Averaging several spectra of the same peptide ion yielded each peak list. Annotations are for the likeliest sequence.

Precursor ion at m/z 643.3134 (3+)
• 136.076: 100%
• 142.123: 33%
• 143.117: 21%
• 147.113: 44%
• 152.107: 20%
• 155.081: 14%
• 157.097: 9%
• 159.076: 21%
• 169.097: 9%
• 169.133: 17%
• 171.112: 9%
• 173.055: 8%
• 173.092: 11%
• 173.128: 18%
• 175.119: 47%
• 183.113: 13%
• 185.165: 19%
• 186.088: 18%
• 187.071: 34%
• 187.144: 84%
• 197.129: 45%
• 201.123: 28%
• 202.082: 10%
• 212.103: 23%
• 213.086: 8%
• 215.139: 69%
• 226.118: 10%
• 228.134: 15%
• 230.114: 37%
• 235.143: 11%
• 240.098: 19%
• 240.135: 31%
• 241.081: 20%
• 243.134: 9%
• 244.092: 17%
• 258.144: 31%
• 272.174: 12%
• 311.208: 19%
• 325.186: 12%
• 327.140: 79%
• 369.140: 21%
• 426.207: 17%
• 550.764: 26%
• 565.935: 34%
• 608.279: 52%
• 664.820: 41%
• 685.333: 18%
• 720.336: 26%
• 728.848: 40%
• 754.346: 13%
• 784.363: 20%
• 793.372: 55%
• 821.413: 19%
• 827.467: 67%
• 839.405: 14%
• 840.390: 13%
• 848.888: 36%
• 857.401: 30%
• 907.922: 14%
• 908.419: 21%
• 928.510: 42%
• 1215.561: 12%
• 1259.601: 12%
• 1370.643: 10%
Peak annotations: 327.140 y3, 426.207 y4, 839.405 y7, 550.764 y9^2+, 1215.561 y10, 608.279 y10^2+, 664.820 y11^2+, 728.848 y12^2+, 793.372 y13^2+, 857.401 y14^2+, 907.922 y15^2+, 215.139 b2, 173.055 y2-NH3, 720.336 y12-NH3^2+, 784.363 y13-H2O^2+, 848.888 y14-NH3^2+, 197.129 b2-H2O, 325.186 b3-H2O, 187.144 a2, 212.103 internal-TQ-H2O, 230.114 internal-TQ, 908.419 y15^2+ iso1
Best hit: LTQEQLDNFRQEVHGN
Posterior probability: 99%
Other candidates: none close
PTMs: none
Elemental formula: C81H126N26O29
Cleavages seen: 10 of 15
Protein: Pyruvate dehydrogenase E1 component (aceE, P0AFG8)
Protein positions: 158-173
Species: Escherichia coli

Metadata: The sample was taken from Escherichia coli. MS2 fragmentation method: HCD.